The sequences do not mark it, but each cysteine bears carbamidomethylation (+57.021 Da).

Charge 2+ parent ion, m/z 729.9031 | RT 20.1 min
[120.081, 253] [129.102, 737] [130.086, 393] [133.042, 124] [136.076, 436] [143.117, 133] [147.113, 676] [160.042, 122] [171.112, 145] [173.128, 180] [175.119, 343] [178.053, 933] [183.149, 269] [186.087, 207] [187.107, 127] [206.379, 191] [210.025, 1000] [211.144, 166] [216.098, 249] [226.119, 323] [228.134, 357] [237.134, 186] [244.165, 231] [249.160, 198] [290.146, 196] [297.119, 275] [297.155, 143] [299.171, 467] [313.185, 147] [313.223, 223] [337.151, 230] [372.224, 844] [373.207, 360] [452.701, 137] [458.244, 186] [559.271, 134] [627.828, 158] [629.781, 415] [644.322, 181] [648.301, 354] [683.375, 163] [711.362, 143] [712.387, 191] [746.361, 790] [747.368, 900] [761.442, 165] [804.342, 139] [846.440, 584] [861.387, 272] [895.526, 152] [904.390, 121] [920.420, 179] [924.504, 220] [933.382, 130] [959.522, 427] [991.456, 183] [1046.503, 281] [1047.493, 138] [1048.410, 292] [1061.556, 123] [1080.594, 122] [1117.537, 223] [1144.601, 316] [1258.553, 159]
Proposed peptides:
* IGQVHYALETTVK (99%)
Mods: none
Precursor mass error: +2.6 ppm
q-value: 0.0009
Protein match: Leucyl-cystinyl aminopeptidase (LNPEP, Q9UIQ6)
Residues: 387-399
Measured neutral mass: 1457.792 Da
Order not fixed by the main ion series: I1-G2, A7-V12
What each peak is: 129.102 is y(1)-H2O, 130.086 is y(1)-NH3, 136.076 is immonium Y, 143.117 is a(2), 147.113 is y(1), 171.112 is b(2), 299.171 is b(3), 761.442 is y(7), 924.504 is y(8), 1061.556 is y(9)
Likely interfering peptide: VSQGQLVVM(+15.99)QPEK/2 at m/z 729.89, with 187.107 is b(2), 373.207 is y(3), 648.301 is y(5), 747.368 is y(6), 846.440 is y(7), 959.522 is y(8), 1144.601 is y(10)

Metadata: Organism: Homo sapiens. Recorded for this sample: material: oocyte (single cell); time: metaphase II; treatment: in vitro maturation. The protease used was trypsin. Tandem mass spectra were obtained on Q Exactive HF by means of HCD fragmentation.